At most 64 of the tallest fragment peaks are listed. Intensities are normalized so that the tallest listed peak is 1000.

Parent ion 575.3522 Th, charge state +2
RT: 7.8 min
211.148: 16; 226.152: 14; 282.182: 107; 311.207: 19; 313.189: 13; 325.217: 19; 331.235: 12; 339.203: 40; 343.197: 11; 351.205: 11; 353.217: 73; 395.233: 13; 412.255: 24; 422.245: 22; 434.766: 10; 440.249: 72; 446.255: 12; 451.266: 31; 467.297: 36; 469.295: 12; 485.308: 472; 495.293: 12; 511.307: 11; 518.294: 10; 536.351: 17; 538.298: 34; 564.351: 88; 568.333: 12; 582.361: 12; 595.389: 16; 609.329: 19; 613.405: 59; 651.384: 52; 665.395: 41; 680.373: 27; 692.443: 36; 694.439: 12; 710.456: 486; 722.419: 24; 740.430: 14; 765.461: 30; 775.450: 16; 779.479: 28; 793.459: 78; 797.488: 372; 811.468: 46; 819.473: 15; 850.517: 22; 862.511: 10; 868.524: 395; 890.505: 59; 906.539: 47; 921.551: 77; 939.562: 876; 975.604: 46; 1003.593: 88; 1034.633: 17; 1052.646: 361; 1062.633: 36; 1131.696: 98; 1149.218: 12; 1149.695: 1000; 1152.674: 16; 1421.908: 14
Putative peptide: PLAASPKPGALK
P(correct): 99%
PTMs: none | Elemental formula: C53H92N14O14 | Precursor error: -1.6 ppm | Share of listed intensity explained: 85% | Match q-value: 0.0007 | Taxon: Mus musculus | Order not fixed by the main ion series: P8-G9
Interpreted peaks: 282.182 [b3] | 313.189 [internal SPK] | 331.235 [y3] | 339.203 [internal PGAL] | 343.197 [internal LAAS] | 353.217 [b4] | 412.255 [a5] | 434.766 [y9²⁺] | 440.249 [b5] | 451.266 [internal PKPGA] | 485.308 [y5] | 564.351 [internal PKPGAL] | 613.405 [y6] | 665.395 [b7] | 710.456 [y7] | 779.479 [y8-H2O] | 797.488 [y8] | 819.473 [b9] | 850.517 [y9-H2O] | 862.511 [a10] | 868.524 [y9] | 890.505 [b10] | 921.551 [y10-H2O] | 939.562 [y10] | 975.604 [a11] | 1003.593 [b11] | 1034.633 [y11-H2O] | 1052.646 [y11] | 1149.695 [precursor]

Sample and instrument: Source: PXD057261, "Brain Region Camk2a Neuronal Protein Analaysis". Sample species: Mus musculus. Proteins were digested with trypsin. MS used: timsTOF Pro.